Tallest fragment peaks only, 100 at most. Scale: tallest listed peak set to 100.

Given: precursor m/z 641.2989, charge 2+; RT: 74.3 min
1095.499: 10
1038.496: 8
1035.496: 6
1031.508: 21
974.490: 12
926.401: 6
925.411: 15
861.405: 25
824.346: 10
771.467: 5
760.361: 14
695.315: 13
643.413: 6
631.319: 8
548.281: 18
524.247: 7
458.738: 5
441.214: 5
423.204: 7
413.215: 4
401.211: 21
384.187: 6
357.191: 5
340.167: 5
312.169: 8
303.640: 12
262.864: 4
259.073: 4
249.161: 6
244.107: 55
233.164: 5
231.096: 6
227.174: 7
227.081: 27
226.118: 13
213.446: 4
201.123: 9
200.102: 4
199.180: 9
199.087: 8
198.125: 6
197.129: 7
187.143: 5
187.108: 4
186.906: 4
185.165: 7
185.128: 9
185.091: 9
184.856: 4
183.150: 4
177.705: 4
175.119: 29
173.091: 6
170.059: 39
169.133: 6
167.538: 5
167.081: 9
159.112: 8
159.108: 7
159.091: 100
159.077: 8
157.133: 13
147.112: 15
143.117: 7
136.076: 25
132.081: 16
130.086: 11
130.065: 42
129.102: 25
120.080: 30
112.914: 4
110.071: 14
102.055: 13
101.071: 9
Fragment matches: y1 +R (175.119), y3 +PE (401.211), y4 +F (548.281), y5 +M[+15.9949] (695.315), y6 +E (824.346), y7 +T (925.411), y8 +L (1038.496), y9 +G (1095.499), b2 +WG (244.107), b3 +L (357.191), y3-NH3 (384.187), y5-CH4SO (631.319), y6-CH4SO (760.361), y7-CH4SO (861.405), y8-CH4SO (974.490), y9-CH4SO (1031.508), immonium E (102.055), immonium F (120.080), immonium W (159.091)
Rank 1: WGLTEM[+15.9949]FPER
Assignment confidence: 99%
Chemical formula: C58H84N14O17S
Monoisotopic mass: 1280.5860 Da
Precursor mass error: -2.1 ppm
Intensity explained: 45%
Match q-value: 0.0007
Source protein: Mitochondrial import receptor subunit TOM22 homolog (TOMM22, Q9NS69)
Protein's organism: Homo sapiens
Observed mass: 1280.583 Da
Residues whose order the peaks leave open: P8-E9

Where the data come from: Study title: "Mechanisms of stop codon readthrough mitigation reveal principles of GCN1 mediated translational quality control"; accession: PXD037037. Organisms in this study: Caenorhabditis elegans and Homo sapiens. Digestion: trypsin. Fragment spectra were generated by HCD and measured on Q Exactive HF.